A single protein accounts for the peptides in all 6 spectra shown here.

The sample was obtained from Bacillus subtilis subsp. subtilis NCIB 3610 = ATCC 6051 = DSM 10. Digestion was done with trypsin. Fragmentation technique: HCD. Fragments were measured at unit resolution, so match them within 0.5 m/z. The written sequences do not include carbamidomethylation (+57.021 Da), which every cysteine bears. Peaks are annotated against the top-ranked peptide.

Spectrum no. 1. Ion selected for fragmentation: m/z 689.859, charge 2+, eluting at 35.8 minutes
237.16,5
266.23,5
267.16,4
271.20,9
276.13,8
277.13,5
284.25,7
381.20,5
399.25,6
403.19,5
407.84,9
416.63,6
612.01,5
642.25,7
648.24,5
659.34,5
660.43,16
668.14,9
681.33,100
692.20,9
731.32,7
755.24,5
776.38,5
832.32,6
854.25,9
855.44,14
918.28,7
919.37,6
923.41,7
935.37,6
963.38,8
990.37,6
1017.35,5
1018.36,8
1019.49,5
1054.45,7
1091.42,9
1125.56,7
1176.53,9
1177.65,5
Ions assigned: 648.24 y5+, 776.38 y6+, 923.41 y7+, 1054.45 y8+, 1125.56 y9+, 731.32 b6+, 832.32 b7+, 416.63 b7++, 963.38 b8+, 1091.42 b9+, 271.20 y2-NH3+, 399.25 y3-NH3+, 237.16 b2-NH3+, 407.84 b7-H2O++, 935.37 a8+, 1176.53 a10+
Peptide call: RPAMFQTMQLR - 99%

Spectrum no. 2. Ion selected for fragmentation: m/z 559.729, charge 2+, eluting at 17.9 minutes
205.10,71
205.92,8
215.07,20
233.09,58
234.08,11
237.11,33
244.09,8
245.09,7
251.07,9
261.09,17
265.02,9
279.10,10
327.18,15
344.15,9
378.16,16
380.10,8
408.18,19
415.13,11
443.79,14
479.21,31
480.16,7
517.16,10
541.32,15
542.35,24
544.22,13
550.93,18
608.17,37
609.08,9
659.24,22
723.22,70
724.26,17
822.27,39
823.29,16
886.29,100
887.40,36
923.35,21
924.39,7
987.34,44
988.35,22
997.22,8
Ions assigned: 261.09 y2+, 408.18 y3+, 479.21 y4+, 608.17 y5+, 723.22 y6+, 886.29 y7+, 443.79 y7++, 987.34 y8+, 233.09 b2+, 244.09 y2-NH3+, 215.07 b2-H2O+, 378.16 b3-H2O+, 205.10 a2+, 550.93 p-H2O++, 480.16 y4+ 13C, 609.08 y5+ 13C, 724.26 y6+ 13C, 887.40 y7+ 13C, 988.35 y8+ 13C
Peptide call: MTYDEAM(ox)NK - 99%

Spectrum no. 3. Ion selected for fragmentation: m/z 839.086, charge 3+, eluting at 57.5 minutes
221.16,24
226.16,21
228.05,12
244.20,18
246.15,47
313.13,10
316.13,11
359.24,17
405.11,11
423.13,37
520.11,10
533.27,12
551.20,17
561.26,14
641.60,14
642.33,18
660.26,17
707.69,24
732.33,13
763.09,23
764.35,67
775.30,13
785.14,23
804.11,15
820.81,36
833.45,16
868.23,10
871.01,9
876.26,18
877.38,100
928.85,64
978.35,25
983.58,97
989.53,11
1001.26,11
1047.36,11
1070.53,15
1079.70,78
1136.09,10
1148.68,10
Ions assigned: 246.15 y2+, 359.24 y3+, 561.26 y5+, 660.26 y6+, 775.30 y7+, 989.53 y9+, 877.38 y15++, 1047.36 y18++, 221.16 b2+, 423.13 b4+, 551.20 b5+, 641.60 b11++, 707.69 b12++, 764.35 b13++, 820.81 b14++, 871.01 b15++, 928.85 b16++, 978.35 b17++, 228.05 y2-H2O+, 405.11 b4-H2O+, 533.27 b5-H2O+
Peptide call: YGSDKPDTRFDMLLTDVSDIVK - 99%

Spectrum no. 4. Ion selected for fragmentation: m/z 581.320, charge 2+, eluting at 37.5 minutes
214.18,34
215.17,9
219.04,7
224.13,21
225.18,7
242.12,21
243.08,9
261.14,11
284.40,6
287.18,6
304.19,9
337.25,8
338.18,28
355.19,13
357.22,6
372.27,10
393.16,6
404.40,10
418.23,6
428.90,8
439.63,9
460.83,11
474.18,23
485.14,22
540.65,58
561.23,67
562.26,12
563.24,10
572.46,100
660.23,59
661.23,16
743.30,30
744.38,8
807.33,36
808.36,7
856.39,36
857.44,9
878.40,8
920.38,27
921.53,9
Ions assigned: 304.19 y2+, 474.18 y4+, 561.23 y5+, 660.23 y6+, 807.33 y7+, 404.40 y7++, 920.38 y8+, 460.83 y8++, 242.12 b2+, 355.19 b3+, 287.18 y2-NH3+, 224.13 b2-H2O+, 337.25 b3-H2O+, 338.18 b3-NH3+, 485.14 b4-NH3+, 214.18 a2+, 572.46 p-H2O++, 562.26 y5+ 13C, 661.23 y6+ 13C, 808.36 y7+ 13C, 921.53 y8+ 13C
Peptide call: QLLM(ox)VSGIER - 99%

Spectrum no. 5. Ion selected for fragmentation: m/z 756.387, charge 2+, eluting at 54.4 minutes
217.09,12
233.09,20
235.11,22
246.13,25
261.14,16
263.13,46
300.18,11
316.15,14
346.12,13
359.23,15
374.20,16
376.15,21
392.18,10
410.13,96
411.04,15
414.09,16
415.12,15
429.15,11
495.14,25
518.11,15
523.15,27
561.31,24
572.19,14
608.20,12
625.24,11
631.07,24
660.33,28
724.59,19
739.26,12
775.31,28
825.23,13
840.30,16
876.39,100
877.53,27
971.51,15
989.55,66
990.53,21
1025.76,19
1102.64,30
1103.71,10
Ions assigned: 246.13 y2+, 359.23 y3+, 561.31 y5+, 660.33 y6+, 775.31 y7+, 876.39 y8+, 989.55 y9+, 1102.64 y10+, 625.24 y11++, 263.13 b2+, 410.13 b3+, 523.15 b4+, 971.51 y9-H2O+, 392.18 b3-H2O+, 235.11 a2+, 608.20 a5+, 495.14 a4+ or y9++, 411.04 b3+ 13C, 877.53 y8+ 13C, 990.53 y9+ 13C, 1103.71 y10+ 13C
Peptide call: FDM(ox)LLTDVSDIVK - 99%

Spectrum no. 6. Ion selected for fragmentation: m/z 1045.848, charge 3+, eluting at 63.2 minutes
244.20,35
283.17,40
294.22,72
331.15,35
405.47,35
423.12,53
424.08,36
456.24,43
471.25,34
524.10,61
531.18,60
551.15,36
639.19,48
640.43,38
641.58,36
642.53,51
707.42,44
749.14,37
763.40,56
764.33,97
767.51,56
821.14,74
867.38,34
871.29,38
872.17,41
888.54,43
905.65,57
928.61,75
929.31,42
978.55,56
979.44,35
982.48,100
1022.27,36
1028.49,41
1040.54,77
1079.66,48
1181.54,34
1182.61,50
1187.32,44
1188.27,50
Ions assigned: 294.22 y2+, 524.10 y4+, 639.19 y5+, 767.51 y6+, 1181.54 y10+, 749.14 y13++, 1187.32 y20++, 551.15 b5+, 763.40 b7+, 707.42 b12++, 764.33 b13++, 871.29 b15++, 928.61 b16++, 423.12 y3+ or b4+
Peptide call: YGSDKPDTRFDMLLTDVSDIVKDTEFK - 99%

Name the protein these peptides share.
Aspartate--tRNA(Asp/Asn) ligase (aspS, O32038).

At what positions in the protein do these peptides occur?
RPAMFQTMQLR (137-147), QLLMVSGIER (205-214), MTYDEAMNK (277-285), YGSDKPDTRFDMLLTDVSDIVK (286-307), YGSDKPDTRFDMLLTDVSDIVKDTEFK (286-312), FDMLLTDVSDIVK (295-307).

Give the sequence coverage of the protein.
Together they cover 57 out of 592 residues (10%).